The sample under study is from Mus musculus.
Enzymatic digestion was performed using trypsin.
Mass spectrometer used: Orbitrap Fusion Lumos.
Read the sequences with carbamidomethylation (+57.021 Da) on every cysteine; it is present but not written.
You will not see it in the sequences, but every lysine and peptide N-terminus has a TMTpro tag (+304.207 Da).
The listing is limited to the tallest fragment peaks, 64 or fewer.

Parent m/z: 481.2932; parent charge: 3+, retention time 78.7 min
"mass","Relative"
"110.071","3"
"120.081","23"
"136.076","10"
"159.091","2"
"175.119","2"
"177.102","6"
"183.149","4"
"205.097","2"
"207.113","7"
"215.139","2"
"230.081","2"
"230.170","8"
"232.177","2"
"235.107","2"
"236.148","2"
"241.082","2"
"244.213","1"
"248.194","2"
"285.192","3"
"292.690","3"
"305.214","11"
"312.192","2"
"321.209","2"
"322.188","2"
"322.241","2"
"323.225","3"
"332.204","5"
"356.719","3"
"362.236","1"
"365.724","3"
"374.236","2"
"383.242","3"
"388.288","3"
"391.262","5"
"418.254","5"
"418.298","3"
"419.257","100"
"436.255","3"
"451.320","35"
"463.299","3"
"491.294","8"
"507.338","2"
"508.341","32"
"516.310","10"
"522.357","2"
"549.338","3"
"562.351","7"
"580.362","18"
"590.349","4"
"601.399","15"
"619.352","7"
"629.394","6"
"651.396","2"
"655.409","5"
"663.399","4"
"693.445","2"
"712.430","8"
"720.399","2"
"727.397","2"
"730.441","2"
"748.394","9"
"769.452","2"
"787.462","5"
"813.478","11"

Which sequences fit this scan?
1. NPITGFGK	99%

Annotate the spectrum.
419.26 → b1
451.32 → y1
508.34 → y2
120.08 → immonium F
601.40 → a3
813.48 → y5
305.21 → cleaved tag
516.31 → b2
712.43 → y4
629.39 → b3
177.10 → int. GF-28
655.41 → y3
391.26 → a1
787.46 → b5
356.72 → y4(2+)
730.44 → b4
215.14 → int. IT
769.45 → b5-18
205.10 → int. GF
312.19 → int. PIT

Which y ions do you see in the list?
y1, y2, y3, y4 and y5.

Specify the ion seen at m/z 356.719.
It is y4(2+) at m/z 356.719: the last 4 residues (GFGK), charge 2+.

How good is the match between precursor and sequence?
The calculated m/z comes out at 481.2935, for an error of -0.6 ppm.

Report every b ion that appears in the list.
b1, b2, b3, b4 and b5.